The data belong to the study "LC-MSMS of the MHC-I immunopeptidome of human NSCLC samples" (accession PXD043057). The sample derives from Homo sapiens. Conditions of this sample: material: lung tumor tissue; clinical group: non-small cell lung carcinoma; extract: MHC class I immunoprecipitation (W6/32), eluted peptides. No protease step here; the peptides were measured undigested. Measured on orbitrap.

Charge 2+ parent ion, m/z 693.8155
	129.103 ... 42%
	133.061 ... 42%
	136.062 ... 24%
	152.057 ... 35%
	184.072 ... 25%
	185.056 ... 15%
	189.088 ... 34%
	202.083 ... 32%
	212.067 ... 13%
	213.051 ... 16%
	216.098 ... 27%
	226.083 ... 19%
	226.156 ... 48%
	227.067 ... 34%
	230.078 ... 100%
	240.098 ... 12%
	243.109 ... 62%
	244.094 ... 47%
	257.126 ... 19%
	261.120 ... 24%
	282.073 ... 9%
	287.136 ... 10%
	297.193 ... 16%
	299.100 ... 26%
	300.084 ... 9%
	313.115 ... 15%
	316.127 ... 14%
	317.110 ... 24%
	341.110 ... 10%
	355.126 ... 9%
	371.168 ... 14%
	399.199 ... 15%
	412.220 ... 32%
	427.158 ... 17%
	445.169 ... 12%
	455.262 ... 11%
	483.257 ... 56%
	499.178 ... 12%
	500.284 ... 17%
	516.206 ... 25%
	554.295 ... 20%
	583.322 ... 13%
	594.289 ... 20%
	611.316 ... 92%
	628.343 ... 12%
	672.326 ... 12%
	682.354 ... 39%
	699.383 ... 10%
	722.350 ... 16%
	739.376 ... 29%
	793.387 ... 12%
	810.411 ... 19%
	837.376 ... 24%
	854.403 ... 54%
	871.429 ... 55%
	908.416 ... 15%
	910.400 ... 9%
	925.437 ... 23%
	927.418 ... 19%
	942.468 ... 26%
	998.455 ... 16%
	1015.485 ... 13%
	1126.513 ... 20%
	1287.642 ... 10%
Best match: NDSQAPKADAQQN
Estimated probability: 99%
Alternative assignments: nothing close
Calculated monoisotopic mass: 1385.6171 Da | Precursor error: -0.5 ppm | Intensity explained: 56% | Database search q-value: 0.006 | From protein: Immunoglobulin G-binding protein A (spa, P38507) | Organism: Staphylococcus aureus
Assignments: 230.078 = b2, 611.316 = int(PKADAQ), 243.109 = y2-H2O, 483.257 = int(PKADA), 871.429 = y8, 854.403 = y8-NH3, 244.094 = y2-NH3, 133.061 = y1, 202.083 = a2, 412.220 = int(PKAD), 942.468 = y9, 299.100 = b3-H2O, 516.206 = b5, 261.120 = y2, 317.110 = b3, 925.437 = y9-NH3, 1126.513 = b11, 927.418 = b9, 427.158 = b4-H2O, 297.193 = int(APK), 998.455 = b10, 213.051 = b2-NH3, 371.168 = y3-H2O, 212.067 = b2-H2O, 445.169 = b4, 499.178 = b5-NH3, 287.136 = int(SQA), 910.400 = b9-NH3, 300.084 = b3-NH3